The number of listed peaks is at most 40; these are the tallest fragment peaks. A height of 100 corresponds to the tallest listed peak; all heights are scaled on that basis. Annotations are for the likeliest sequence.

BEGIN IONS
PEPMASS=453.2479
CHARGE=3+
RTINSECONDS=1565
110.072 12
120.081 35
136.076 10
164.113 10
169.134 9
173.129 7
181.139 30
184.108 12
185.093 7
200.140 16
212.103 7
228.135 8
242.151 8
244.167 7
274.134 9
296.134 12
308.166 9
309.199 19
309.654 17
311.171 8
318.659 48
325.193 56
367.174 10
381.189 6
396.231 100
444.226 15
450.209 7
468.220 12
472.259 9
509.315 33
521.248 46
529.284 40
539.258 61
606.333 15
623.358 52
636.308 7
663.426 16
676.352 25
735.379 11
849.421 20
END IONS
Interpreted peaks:
110.072	imm H
164.113	y(1)-NH3
181.139	y(1)
200.140	int(NI-CO)
228.135	int(NI)
242.151	int(IAG)
296.134	b(3)
308.166	y(3)-NH3
309.654	b(7)-H2O(2+)
311.171	int(PVN)
318.659	b(7)(2+)
325.193	y(3)
367.174	b(4)
381.189	int(AHAT)
396.231	y(4)
450.209	b(5)-H2O
468.220	b(5)
509.315	y(5)
521.248	b(6)-H2O
539.258	b(6)
606.333	y(6)-NH3
623.358	y(6)
636.308	b(7)
735.379	b(8)
849.421	b(9)
Candidate: SAHATAPVNIAGSR[+6.0201], near certain
Formula: C50[13C]6H94N20O19
Precursor error: +1.0 ppm
Bonds covered: 10 of 13
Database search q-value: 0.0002
Protein: Serine/arginine repetitive matrix protein 2 (SRRM2, Q9UQ35)
Taxon: Homo sapiens

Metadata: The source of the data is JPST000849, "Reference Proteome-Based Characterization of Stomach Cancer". The specimen is from Homo sapiens. Recorded for this sample: strain: MKN-74; material: cells; health: stomach cancer; fraction: fraction 7. For digestion, trypsin was used. The peptide ions were fragmented by HCD; the mass spectrometer was Q Exactive.